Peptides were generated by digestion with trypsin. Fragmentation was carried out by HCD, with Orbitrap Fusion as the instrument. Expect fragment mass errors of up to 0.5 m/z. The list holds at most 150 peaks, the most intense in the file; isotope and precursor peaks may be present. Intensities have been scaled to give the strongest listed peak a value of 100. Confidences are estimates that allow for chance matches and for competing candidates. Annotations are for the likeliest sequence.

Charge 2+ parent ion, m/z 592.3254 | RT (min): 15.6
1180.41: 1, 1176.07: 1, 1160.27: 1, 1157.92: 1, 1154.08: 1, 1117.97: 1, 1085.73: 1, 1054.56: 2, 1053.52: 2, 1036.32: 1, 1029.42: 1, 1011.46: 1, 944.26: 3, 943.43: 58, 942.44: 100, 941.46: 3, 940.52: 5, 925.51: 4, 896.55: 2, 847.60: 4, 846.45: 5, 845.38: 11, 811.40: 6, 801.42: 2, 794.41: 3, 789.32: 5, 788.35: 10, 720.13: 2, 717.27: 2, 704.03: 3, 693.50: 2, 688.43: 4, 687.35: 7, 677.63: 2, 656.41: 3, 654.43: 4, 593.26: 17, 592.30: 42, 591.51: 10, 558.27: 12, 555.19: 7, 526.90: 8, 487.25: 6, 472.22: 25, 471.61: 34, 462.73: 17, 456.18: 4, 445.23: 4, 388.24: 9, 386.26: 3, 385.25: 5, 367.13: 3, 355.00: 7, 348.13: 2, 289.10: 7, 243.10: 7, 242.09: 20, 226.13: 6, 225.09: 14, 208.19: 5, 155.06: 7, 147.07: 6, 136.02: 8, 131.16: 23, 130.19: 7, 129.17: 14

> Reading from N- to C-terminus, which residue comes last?
R = arginine.

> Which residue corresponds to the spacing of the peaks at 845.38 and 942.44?
The gap equals 97.06 and corresponds to proline (P), which has a residue mass of 97.05.

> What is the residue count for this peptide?
12 amino acid residues.

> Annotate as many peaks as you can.
  289.10 y(3) +GGR
  388.24 y(4) +V
  487.25 y(5) +V
  558.27 y(6) +A
  687.35 y(7) +E
  788.35 y(8) +T
  845.38 y(9) +G
  942.44 y(10) +P
  471.61 y(10)++
  242.09 b(2) +LQ
  925.51 y(10)-NH3
  462.73 y(10)-H2O++
  1053.52 y(11)-NH3
  526.90 y(11)-H2O++
  225.09 b(2)-NH3
  688.43 y(7) isotope
  789.32 y(8) isotope
  846.45 y(9) isotope
  943.43 y(10) isotope

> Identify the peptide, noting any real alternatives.
LQPGTEAVVGGR
ID confidence: 99%

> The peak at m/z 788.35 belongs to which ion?
Peak at m/z 788.35, assigned y(8): the last 8 residues (TEAVVGGR), charge 1+.

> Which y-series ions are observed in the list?
y3, y4, y5, y6, y7, y8, y9 and y10.

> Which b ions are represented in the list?
b2.

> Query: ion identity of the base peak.
The ion observed at m/z 942.44 is y(10). It represents the last 10 residues (PGTEAVVGGR), charge 1+.